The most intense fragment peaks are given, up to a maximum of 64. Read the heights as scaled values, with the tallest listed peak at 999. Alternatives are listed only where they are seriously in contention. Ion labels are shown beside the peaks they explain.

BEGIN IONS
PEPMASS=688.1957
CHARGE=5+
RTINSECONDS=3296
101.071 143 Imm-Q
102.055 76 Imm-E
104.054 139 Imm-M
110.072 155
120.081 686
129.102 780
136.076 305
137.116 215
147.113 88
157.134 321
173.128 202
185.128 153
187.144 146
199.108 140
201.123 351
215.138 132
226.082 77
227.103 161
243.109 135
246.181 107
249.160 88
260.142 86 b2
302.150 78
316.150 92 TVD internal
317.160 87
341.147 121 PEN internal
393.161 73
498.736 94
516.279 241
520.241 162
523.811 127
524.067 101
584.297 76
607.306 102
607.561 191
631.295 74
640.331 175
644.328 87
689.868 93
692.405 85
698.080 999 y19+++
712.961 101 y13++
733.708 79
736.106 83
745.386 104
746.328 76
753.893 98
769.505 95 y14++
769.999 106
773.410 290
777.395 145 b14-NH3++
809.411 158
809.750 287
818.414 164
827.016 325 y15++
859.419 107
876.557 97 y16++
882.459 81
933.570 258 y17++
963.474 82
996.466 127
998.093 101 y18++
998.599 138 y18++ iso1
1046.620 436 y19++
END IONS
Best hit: MKTILSNQTVDIPENVDITLKGRTVIVKGPR isolated at M+1 (0.90)
Formula: C150H263N43O46S | Intensity explained: 30% | Bond coverage: 8 of 30 | Species: Homo sapiens | Residues whose order the peaks leave open: M1-K2, T3-I12, T19-R31

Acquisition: Organism: Homo sapiens. Sample details: material: cell lysate; method: SILAC, Q Exactive; silac pair: MCF-10A vs MCF-7. enzyme=trypsin. Precursors were fragmented using HCD.